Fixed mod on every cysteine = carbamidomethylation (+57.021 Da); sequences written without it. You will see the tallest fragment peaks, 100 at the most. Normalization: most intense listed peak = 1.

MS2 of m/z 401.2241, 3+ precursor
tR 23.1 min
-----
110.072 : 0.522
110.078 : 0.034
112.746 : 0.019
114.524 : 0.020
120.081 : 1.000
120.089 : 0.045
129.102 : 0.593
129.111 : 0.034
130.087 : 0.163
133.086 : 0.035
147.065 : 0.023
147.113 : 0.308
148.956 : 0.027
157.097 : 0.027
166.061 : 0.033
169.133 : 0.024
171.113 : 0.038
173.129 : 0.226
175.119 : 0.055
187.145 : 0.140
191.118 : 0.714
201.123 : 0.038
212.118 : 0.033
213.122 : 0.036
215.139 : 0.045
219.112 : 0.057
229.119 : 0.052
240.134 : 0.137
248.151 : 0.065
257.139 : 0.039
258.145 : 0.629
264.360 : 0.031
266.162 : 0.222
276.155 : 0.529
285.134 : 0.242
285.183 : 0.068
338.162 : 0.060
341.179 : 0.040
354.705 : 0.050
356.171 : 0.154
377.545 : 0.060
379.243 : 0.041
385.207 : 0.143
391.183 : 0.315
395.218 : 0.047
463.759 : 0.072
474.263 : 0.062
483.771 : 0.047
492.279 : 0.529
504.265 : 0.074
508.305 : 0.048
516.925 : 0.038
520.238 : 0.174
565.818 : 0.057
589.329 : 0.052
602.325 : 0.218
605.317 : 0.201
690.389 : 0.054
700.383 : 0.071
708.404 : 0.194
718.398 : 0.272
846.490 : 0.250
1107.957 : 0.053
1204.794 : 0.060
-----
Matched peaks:
147.113 → y(1)
276.155 → y(2)
391.183 → y(3)
504.265 → y(4)
605.317 → y(5)
718.398 → y(6)
846.490 → y(7)
492.279 → y(8)^2
565.818 → y(9)^2
377.545 → y(9)^3
219.112 → b(2)
356.171 → b(3)
463.759 → b(8)^2
129.102 → y(1)-H2O
130.087 → y(1)-NH3
258.145 → y(2)-H2O
700.383 → y(6)-H2O
483.771 → y(8)-NH3^2
338.162 → b(3)-H2O
191.118 → a(2)
395.218 → prec-H2O^3
187.145 → int(LT-CO)
201.123 → int(LD-CO)
215.139 → int(LT)
229.119 → int(LD)
257.139 → int(FH-CO)
266.162 → int(HK)
285.134 → int(FH)
379.243 → int(HKL)
110.072 → Imm-H
120.081 → Imm-F
Sequence: AFHKLTLDEK
Probability correct: 0.99
Other contenders: nothing close
PTMs: none; Chemical formula: C55H88N14O16; Monoisotopic mass: 1200.6503 Da; Precursor mass error: +0.2 ppm; Cleavages seen: 9 of 9; Protein: Probable E3 ubiquitin-protein ligase HERC6 (HERC6, Q8IVU3); Measured neutral mass: 1200.650 Da; Residues the ladder does not order: none

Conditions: The sample was taken from Homo sapiens. Proteins were subjected to digestion with trypsin. The method of fragmentation was HCD.